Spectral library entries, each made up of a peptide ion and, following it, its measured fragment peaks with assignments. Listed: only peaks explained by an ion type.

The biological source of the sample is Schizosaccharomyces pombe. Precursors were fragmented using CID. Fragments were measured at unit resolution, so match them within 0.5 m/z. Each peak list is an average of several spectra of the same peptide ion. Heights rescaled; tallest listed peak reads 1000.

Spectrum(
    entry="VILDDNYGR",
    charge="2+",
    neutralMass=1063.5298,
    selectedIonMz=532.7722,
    masses=np.array([185.20,213.20,232.30,326.20,395.20,426.80,441.40,483.30,509.30,523.50,624.30,625.30,739.30,740.30,852.30,853.40,890.30]),
    heights=np.array([107,140,22,26,21,127,24,38,30,115,83,12,280,29,1000,146,96]),
    annotation=["a2","b2","y2","b3","y3","y7(2+)","b4","y8(2+)","y4","precursor-H2O(2+)","y5","y5 13C","y6","y6 13C","y7","y7 13C","b8"]
)
Posterior probability: 0.99

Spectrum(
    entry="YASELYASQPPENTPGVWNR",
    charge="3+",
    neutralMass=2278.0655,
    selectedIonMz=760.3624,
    masses=np.array([475.30,585.50,625.10,634.00,727.30,728.40,729.40,798.40,829.40,849.60,995.40,1013.30,1014.40]),
    heights=np.array([66,31,328,1000,102,253,88,62,27,89,81,339,121]),
    annotation=["y3","y10(2+)","y11-H2O(2+)","y11(2+)","b6","y6","y6 13C","b7","y7","y15-H2O(2+)","b9-H2O","b9","b9 13C"]
)
Posterior probability: 0.99

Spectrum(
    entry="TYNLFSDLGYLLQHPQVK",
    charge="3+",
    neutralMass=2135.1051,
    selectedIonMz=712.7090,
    masses=np.array([237.20,265.10,379.20,471.20,492.20,591.90,622.20,736.30,749.50,823.20,879.90,928.30,936.40]),
    heights=np.array([88,92,32,62,52,61,23,35,205,616,234,95,1000]),
    annotation=["a2","b2","b3","y4","b4","y10(2+)","b5-NH3","y6","y13(2+)","y14(2+)","y15(2+)","y16-NH3(2+)","y16(2+)"]
)
Posterior probability: 0.99

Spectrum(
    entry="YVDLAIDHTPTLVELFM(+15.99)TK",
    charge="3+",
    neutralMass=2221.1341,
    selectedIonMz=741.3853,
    masses=np.array([395.30,524.40,542.30,543.30,598.00,613.90,637.40,655.40,656.40,661.50,670.50,717.20,765.50,766.40,774.50,775.60,784.50,822.10,830.90,832.10,841.20,857.70,866.50,883.40,884.50,914.60,923.20,971.70,980.70,988.10,996.50,1028.50,1038.70,1339.80]),
    heights=np.array([148,76,621,97,75,118,74,325,125,272,390,65,71,114,72,168,1000,93,161,206,579,106,199,259,101,380,84,278,483,175,66,79,174,79]),
    annotation=["y3","y4-H2O","y4","y4 13C","y10(2+)","b11(2+)","y5-H2O","y5","y5 13C","b12-H2O(2+)","b12(2+)","y12(2+)","y13-H2O(2+)","y6-H2O","y13(2+)","b14-H2O(2+)","y6 or b14(2+)","y14-H2O(2+)","y14(2+)","b15-H2O(2+)","b15(2+)","y15-H2O(2+)","y15(2+) or y7-NH3","y7","y7 13C","b16(2+)","y16(2+)","y17-H2O(2+)","y17(2+)","b17(2+)","y8","b9","b18(2+)","b12"]
)
Posterior probability: 0.99

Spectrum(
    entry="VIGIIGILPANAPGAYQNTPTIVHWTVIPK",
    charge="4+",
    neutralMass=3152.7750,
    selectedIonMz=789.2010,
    masses=np.array([496.40,553.30,566.80,674.80,679.50,743.50,753.30,779.60,780.70,830.30,899.20,962.70,1011.70,1047.10,1132.50,1133.60,1188.30]),
    heights=np.array([25,28,150,932,56,24,88,58,28,416,120,95,1000,38,176,20,78]),
    annotation=["b5","b6","b12(2+)","y18(3+)","b15(2+)","y6","y13(2+)","b8","b8 13C","y23(3+)","y15(2+)","y8-NH3 or y27(3+)","y18(2+)","y19(2+)","b12","b12 13C","y22(2+)"]
)
Posterior probability: 0.99